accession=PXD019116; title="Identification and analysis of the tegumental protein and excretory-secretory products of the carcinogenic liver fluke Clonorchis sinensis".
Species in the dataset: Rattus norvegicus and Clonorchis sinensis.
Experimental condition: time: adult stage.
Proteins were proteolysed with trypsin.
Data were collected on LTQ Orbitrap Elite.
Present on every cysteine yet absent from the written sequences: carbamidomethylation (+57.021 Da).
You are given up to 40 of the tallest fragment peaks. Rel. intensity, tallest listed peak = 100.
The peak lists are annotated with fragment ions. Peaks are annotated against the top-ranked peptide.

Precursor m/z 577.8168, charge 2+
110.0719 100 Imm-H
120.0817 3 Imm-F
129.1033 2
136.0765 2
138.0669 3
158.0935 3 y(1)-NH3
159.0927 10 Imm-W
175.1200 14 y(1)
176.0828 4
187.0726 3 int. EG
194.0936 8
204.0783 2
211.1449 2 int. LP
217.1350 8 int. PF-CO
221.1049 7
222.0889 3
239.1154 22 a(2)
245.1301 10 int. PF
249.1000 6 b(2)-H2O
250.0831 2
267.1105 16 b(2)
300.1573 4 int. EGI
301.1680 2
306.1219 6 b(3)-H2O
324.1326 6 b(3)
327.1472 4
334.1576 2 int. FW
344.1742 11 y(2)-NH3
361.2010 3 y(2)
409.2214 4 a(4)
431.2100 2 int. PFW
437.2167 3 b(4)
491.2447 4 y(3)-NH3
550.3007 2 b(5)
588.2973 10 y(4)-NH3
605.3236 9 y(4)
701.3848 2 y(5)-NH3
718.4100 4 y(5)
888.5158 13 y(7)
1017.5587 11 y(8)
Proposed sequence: HEGILPFWR (0.99)
Molecular formula: C56H79N15O12
Bond coverage: 7 of 8
Observed mass: 1153.619 Da